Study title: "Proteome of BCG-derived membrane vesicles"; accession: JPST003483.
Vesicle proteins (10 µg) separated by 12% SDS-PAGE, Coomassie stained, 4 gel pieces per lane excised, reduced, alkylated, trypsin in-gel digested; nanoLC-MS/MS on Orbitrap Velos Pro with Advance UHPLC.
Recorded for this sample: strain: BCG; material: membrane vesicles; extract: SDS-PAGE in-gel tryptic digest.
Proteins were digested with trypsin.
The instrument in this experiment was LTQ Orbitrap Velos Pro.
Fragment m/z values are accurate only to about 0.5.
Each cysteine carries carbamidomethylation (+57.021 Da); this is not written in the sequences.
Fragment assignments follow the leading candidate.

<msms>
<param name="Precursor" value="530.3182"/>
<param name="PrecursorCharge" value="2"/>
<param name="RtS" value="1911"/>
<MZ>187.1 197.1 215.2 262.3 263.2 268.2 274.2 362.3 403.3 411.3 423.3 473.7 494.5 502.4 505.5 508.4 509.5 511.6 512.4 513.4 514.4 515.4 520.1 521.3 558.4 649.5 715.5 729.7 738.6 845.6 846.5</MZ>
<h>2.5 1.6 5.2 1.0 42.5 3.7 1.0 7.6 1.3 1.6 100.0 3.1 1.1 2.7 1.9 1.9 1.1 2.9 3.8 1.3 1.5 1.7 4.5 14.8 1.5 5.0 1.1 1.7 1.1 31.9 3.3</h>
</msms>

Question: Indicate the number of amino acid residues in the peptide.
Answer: Length: 9 residues.

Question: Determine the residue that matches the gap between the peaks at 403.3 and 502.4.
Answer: Spacing 99.1 -> valine (V), residue mass 99.1.

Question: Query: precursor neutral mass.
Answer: Taking the proton mass 1.00728 off the m/z and then multiplying by 2 gives 1058.622 Da.

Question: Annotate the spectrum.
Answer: y3 +EVR = 403.3, y4 +V = 502.4, y5 +F = 649.5, y7 +PV = 845.6, y7(2+) = 423.3, b2 +IT = 215.2, b4 +PV = 411.3, b5 +F = 558.4, a2 = 187.1, p-18(2+) = 521.3, y7+i = 846.5

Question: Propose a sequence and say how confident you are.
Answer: ITPVFVEVR, probability 90%

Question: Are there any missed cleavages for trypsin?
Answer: None were missed.

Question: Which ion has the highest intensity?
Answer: The peak at m/z 423.3 is assigned to y7(2+), which represents the last 7 residues (PVFVEVR), charge 2+.